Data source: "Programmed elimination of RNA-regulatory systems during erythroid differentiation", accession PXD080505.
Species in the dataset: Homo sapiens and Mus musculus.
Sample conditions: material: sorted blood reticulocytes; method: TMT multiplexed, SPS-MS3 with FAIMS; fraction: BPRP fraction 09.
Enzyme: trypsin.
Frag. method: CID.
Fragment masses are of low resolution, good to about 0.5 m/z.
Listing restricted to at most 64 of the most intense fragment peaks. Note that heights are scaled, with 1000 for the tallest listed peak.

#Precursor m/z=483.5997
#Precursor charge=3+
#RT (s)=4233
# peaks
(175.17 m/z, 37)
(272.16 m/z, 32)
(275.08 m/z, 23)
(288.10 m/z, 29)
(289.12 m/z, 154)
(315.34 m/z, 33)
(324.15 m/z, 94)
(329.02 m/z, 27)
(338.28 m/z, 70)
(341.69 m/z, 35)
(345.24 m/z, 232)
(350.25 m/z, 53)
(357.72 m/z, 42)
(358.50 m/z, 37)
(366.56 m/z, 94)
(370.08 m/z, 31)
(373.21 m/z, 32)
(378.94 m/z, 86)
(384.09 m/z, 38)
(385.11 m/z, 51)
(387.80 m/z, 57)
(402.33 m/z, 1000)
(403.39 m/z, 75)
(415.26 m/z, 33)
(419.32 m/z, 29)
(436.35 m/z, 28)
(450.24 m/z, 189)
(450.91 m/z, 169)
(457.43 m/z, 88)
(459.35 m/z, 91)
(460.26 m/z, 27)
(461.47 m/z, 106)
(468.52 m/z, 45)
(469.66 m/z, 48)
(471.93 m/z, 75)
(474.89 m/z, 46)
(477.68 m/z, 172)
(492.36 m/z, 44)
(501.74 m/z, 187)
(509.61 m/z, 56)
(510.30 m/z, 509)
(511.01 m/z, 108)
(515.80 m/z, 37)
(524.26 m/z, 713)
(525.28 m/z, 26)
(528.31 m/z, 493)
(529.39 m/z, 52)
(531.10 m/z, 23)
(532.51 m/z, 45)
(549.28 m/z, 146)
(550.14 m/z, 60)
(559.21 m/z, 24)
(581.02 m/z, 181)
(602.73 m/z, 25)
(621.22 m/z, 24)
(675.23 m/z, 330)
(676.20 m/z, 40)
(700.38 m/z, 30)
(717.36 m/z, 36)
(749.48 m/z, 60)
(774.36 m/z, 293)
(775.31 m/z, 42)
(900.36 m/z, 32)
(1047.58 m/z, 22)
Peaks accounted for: {"175.17": "y_1", "272.16": "y_2-NH3", "289.12": "y_2", "357.72": "b_5-H2O^2+", "366.56": "b_5^2+", "387.80": "y_7^2+", "402.33": "y_3", "403.39": "y_3 iso1", "415.26": "b_6^2+", "450.91": "b_7^2+", "461.47": "y_8^2+", "477.68": "parent-H2O^3+", "510.30": "b_3-H2O", "524.26": "b_8^2+", "528.31": "b_3", "529.39": "b_3 iso1", "549.28": "y_4", "550.14": "y_4 iso1", "581.02": "b_9^2+", "675.23": "b_4", "676.20": "b_4 iso1", "717.36": "y_6", "774.36": "y_7", "775.31": "y_7 iso1", "900.36": "b_7", "1047.58": "b_8"}
Interpretation: [TMT6plex]-LNAFGN[Ammonia-loss]AFLNR [likely, 75%]; other [unlikely, 25%]
Neutral mass: 1447.777 Da